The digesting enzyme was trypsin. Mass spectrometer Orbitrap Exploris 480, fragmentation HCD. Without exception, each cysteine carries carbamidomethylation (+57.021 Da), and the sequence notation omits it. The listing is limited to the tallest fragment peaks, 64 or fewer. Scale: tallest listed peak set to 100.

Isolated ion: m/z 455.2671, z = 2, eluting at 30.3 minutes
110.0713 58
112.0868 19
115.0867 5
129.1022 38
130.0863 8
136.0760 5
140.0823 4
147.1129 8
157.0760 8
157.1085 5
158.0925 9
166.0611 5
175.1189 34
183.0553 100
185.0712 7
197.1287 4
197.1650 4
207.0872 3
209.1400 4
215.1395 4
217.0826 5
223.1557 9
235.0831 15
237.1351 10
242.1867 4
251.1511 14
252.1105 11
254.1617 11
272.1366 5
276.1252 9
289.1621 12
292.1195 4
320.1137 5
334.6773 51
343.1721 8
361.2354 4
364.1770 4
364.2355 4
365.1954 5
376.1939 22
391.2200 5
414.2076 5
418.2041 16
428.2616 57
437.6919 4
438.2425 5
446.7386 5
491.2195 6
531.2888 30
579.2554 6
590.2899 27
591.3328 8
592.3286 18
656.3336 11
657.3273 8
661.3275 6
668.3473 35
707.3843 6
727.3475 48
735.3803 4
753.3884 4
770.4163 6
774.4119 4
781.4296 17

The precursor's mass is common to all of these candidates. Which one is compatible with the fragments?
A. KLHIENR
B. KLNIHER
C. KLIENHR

A fits best. Matched b and y fragment ions: 9 for A, 6 for B and 6 for C.

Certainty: 99%
Fragment assignments:
110.0713  H immonium
112.0868  R-17 immonium
157.1085  y_1-18
158.0925  y_1-17
175.1189  y_1
242.1867  b_2
272.1366  y_2-17
289.1621  y_2
334.6773  y_5^2+
361.2354  b_3-18
364.2355  internal LHI
391.2200  y_6^2+
418.2041  y_3
531.2888  y_4
668.3473  y_5
781.4296  y_6